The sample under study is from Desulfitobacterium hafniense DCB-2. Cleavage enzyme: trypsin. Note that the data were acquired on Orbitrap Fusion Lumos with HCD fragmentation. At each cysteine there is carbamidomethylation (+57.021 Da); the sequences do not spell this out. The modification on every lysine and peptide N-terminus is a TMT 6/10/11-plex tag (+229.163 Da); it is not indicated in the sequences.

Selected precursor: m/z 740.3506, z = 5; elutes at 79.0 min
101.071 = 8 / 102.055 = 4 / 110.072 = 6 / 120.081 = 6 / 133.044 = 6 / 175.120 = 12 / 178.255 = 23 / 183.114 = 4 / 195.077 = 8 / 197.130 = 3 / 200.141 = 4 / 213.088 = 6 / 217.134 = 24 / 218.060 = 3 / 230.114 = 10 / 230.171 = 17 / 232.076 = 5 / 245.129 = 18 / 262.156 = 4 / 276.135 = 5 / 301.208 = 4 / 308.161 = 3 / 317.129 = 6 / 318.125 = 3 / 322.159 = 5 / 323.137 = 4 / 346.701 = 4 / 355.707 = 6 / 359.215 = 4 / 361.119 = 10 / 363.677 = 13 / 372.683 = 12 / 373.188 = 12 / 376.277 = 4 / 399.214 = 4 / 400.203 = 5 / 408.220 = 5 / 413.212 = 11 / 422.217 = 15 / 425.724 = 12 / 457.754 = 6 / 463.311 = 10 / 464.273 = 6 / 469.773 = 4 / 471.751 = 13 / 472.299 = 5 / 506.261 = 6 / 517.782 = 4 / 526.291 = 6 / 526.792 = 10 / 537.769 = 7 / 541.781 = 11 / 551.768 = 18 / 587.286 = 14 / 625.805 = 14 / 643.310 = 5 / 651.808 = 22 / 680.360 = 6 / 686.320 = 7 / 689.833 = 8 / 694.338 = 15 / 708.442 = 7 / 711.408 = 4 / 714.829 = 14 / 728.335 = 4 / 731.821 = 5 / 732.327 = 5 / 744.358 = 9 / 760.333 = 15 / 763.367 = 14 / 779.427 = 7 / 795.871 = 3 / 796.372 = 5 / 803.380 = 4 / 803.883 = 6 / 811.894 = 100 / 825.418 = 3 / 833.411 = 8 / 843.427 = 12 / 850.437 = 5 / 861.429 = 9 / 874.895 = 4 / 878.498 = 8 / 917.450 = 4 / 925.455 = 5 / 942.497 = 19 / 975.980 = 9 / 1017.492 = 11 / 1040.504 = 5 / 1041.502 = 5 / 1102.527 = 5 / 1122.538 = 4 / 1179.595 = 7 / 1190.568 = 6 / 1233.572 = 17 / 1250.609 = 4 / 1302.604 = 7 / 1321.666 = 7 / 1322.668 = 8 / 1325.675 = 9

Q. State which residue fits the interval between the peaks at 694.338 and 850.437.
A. The gap is 156.099, which matches arginine (R), residue mass 156.101.

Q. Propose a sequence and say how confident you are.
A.
  EM[Oxidation]HTVVCAECGVETQVPFQPTSDRPVYCR - 0.99

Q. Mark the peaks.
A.
- Imm-Q, 101.07
- Imm-E, 102.06
- Imm-H, 110.07
- Imm-F, 120.08
- Imm-C(cam), 133.04
- y1, 175.12
- internal VP, 197.13
- internal PF-CO, 217.13
- internal CG, 218.06
- internal TQ, 230.11
- tag ion, 230.17
- internal CA, 232.08
- internal PF, 245.13
- internal FQ, 276.14
- internal CGV, 317.13
- y2-NH3, 318.13
- b3 2+, 322.16
- b1, 359.22
- internal CAE, 361.12
- b4-H2O 2+, 363.68
- b4 2+, 372.68
- internal PFQ, 373.19
- b5-H2O 2+, 413.21
- b5 2+, 422.22
- y6 2+, 425.72
- b6 2+, 471.75
- b7 2+, 551.77
- b8 2+, 587.29
- y10 2+, 625.81
- b3, 643.31
- b9 2+, 651.81
- b4-CH4SO, 680.36
- y11 2+, 689.83
- y5, 694.34
- b10 2+, 731.82
- b10 2+ iso1, 732.33
- b4, 744.36
- b11 2+, 760.33
- y12 2+, 763.37
- b5-CH4SO, 779.43
- y13-NH3 2+, 803.38
- y13-NH3 2+ iso1, 803.88
- y13 2+, 811.89
- b5-H2O, 825.42
- y6-NH3, 833.41
- b5, 843.43
- y6, 850.44
- y14 2+, 861.43
- b6-CH4SO, 878.50
- y15 2+, 925.46
- b6, 942.50
- y16 2+, 975.98
- y17 2+, 1040.50
- b7, 1102.53
- y10-NH3, 1233.57
- y10, 1250.61
- b9, 1302.60

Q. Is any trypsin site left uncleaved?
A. No, none.

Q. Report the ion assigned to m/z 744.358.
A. That peak, m/z 744.358, is b4: the first 4 residues (EMHT), charge 1+.